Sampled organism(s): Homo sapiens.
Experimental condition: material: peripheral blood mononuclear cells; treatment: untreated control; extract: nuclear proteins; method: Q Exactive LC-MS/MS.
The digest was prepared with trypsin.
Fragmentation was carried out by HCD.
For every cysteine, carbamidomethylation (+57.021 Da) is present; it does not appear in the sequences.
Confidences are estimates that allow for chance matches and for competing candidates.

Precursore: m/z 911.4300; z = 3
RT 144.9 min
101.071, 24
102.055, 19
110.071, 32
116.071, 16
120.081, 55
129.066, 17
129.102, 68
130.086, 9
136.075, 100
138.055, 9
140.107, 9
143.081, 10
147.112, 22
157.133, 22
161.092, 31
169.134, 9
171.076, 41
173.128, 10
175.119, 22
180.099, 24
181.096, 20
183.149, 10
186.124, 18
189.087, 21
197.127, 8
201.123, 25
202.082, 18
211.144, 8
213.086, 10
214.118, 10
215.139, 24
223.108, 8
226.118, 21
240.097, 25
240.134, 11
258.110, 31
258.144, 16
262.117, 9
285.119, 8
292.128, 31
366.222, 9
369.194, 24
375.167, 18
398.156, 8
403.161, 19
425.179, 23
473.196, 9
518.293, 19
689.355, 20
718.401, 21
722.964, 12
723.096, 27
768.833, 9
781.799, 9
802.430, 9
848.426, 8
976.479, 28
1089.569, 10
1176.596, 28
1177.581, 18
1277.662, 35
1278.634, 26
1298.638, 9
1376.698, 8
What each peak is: 147.112 -> y_1 | 518.293 -> y_4 | 718.401 -> y_6 | 976.479 -> y_8 | 1089.569 -> y_9 | 1176.596 -> y_10 | 1277.662 -> y_11 | 1376.698 -> y_12 | 189.087 -> b_2 | 129.102 -> y_1-H2O | 130.086 -> y_1-NH3 | 258.144 -> y_2-H2O | 171.076 -> b_2-H2O | 473.196 -> b_5-H2O | 161.092 -> a_2 | 101.071 -> immonium Q | 102.055 -> immonium E | 136.075 -> immonium Y
Top hit: TSTSNVEQYQAM[Oxidation]VTSLEESLNKEK (confidence 90%)
PTMs: oxidation on M12
Calculated monoisotopic mass: 2731.2858 Da
Error: -6.5 ppm
Intensity explained: 40%
Species: Homo sapiens